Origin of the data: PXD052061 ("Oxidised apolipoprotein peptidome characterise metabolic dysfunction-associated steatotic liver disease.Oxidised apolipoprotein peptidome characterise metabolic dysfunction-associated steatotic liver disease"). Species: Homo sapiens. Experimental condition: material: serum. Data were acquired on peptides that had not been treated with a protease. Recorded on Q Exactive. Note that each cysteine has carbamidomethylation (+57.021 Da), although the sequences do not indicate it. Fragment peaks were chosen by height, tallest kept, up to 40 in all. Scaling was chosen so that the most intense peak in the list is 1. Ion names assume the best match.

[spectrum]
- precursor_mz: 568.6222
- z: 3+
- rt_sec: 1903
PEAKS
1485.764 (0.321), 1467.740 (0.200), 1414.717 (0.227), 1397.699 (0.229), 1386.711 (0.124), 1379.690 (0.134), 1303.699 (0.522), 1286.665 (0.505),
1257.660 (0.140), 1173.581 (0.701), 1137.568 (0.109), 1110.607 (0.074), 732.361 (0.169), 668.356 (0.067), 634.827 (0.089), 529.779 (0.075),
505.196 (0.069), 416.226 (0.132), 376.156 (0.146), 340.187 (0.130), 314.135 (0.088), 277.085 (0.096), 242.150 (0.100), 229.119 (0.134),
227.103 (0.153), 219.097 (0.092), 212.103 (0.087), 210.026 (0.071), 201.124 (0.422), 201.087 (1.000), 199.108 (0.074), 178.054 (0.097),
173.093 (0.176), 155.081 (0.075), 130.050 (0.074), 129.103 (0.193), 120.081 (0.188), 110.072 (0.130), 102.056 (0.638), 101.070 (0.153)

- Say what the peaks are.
  101.070 = Q immonium | 102.056 = E immonium | 199.108 = int(PE-CO) | 201.087 = y2-H2O | 201.124 = a2 | 219.097 = y2 | 227.103 = int(PE) | 229.119 = b2 | 242.150 = int(LQ) | 277.085 = int(M[Oxidation]E) | 314.135 = int(SPE) | 340.187 = int(PEL) | 376.156 = b3 | 505.196 = b4 | 634.827 = b11-H2O 2+ | 668.356 = b6-CH4SO | 732.361 = b6 | 1173.581 = b10 | 1286.665 = b11 | 1397.699 = b12-NH3 | 1414.717 = b12 | 1467.740 = b13-H2O | 1485.764 = b13

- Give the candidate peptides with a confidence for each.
  DLM[Oxidation]EKVKSPELQAEA
Probability: 0.99